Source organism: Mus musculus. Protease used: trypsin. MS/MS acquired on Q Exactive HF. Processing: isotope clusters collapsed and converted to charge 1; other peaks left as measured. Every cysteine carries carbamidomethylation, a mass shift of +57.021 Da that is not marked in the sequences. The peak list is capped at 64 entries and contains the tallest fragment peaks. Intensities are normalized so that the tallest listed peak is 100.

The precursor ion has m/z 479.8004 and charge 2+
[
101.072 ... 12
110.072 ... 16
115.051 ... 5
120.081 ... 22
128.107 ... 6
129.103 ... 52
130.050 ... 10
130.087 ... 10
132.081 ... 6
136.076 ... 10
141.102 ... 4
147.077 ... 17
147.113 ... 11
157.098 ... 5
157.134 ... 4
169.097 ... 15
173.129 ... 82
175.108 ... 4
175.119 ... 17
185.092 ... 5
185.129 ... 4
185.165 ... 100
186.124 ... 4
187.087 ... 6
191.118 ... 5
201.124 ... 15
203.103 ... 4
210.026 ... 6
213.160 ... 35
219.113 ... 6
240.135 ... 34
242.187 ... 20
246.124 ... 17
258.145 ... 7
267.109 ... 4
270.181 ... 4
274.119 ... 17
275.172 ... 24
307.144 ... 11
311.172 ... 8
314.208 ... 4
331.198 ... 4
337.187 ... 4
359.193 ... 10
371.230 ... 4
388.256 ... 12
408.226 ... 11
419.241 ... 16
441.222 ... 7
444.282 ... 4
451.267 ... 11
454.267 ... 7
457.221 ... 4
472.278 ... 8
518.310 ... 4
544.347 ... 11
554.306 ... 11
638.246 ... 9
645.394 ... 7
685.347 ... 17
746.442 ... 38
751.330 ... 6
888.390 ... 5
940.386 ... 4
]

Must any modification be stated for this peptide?
None to report.

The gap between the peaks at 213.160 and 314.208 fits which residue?
Between the peaks lies a gap of 101.048, matching threonine (T), for which the residue mass is 101.048.

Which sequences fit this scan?
LVTTGVLKQ - near certain

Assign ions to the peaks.
y1+: 147.077
y2+: 275.172
y3+: 388.256
y5+: 544.347
y6+: 645.394
y7+: 746.442
b2+: 213.160
b3+: 314.208
b5+: 472.278
y1-NH3+: 130.050
y2-NH3+: 258.145
y3-NH3+: 371.230
b5-H2O+: 454.267
a2+: 185.165
a5+: 444.282
GVL internal: 270.181
VTTG internal: 359.193
immonium Q: 101.072